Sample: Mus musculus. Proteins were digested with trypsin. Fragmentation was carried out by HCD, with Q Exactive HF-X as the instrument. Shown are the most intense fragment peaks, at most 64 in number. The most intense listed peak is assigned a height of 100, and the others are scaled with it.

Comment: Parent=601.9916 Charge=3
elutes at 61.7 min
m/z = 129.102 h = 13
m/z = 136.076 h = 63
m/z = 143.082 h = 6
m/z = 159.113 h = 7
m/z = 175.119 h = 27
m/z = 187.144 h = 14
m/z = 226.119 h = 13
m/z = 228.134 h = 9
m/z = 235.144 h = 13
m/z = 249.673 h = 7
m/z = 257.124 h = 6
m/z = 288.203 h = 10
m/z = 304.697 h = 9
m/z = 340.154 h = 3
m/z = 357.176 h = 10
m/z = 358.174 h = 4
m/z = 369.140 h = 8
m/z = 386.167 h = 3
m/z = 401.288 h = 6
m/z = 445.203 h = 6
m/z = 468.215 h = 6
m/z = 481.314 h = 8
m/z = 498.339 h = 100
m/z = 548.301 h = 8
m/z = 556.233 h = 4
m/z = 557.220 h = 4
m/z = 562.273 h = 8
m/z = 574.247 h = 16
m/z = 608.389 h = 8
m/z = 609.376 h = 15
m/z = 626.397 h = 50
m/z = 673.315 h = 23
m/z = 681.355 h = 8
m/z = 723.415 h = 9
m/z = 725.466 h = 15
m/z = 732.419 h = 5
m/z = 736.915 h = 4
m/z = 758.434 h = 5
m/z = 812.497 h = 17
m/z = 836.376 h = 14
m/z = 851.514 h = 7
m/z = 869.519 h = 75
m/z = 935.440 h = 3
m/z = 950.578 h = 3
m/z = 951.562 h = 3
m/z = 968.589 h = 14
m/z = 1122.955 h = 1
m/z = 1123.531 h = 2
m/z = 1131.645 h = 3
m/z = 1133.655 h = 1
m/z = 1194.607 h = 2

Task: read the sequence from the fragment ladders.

Taking the precursor at m/z 601.9916 with its charge of 3+, we get a neutral mass of 1802.953 Da.

The y ions, taken from the C-terminus, build up from water plus a proton (19.018):
y1 175.119: +156.101 = R
y2 288.203: +113.084 = L/I
y3 401.288: +113.085 = L/I
y4 498.339: +97.051 = P
y5 626.397: +128.058 = Q
y6 725.466: +99.069 = V
y7 812.497: +87.031 = S
y8 869.519: +57.022 = G
y9 968.589: +99.070 = V
y10 1131.645: +163.056 = Y
What is left from the last y ion to MH+: 672.32 = residues left unassigned

Starting from a proton (1.007), the b series reads from the N-terminus:
b 445.203: +444.196 = residues left unassigned
b 574.247: +129.044 = E
b 673.315: +99.068 = V
b 836.376: +163.061 = Y
b 935.440: +99.064 = V

These singly charged ions give only part of the sequence: [444.196]EVYVGSVQPLLR. Leu and Ile weigh the same, so both are written L.

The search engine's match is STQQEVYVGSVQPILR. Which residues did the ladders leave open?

- STQQ: calculated 444.197, observed 444.196
Whole peptide: calculated 1802.953 Da, measured 1802.953.

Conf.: very high, 99%
Peaks accounted for: y4 498.339; y8 869.519; Y immonium 136.076; y5 626.397; y1 175.119; b6 673.315; y7 812.497; b5 574.247; y5-NH3 609.376; y6 725.466; y9 968.589; b7 836.376; int. QP 226.119; y2 288.203; int. QEV 357.176; int. VQ 228.134; y4-NH3 481.314; y8-H2O 851.514; y4^2+ 249.673; int. QQ 257.124; y3 401.288; b4 445.203; int. TQQ 358.174; b5-H2O 556.233; b5-NH3 557.220; b8 935.440; int. QQE 386.167; y10 1131.645; y9-H2O 950.578; y9-NH3 951.562